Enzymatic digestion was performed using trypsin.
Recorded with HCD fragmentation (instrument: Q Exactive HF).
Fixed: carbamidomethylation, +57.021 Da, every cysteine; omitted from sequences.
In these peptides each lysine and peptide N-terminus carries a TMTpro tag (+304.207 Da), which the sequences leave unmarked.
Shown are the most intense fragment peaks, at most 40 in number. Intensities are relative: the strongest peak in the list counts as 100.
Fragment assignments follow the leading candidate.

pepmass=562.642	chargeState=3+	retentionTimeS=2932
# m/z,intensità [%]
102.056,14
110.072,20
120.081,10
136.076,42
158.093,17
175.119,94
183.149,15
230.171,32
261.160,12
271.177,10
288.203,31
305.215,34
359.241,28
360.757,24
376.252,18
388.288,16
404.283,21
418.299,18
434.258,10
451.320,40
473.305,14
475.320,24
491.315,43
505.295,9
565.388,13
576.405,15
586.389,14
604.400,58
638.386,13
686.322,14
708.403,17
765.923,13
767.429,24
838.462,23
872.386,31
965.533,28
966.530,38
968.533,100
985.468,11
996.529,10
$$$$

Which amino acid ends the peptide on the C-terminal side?
Arginine (R).

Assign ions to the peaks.
175.12: y1 +R; 686.32: y6; 872.39: y8 +GE; 985.47: y9 +L; 404.28: b1 +V; 491.32: b2 +S; 604.40: b3 +L; 158.09: y1-NH3; 473.31: b2-H2O; 586.39: b3-H2O; 576.41: a3; 102.06: imm E; 110.07: imm H; 305.22: intact tag

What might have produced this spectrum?
VSLPLGETASHDR (high, 99%)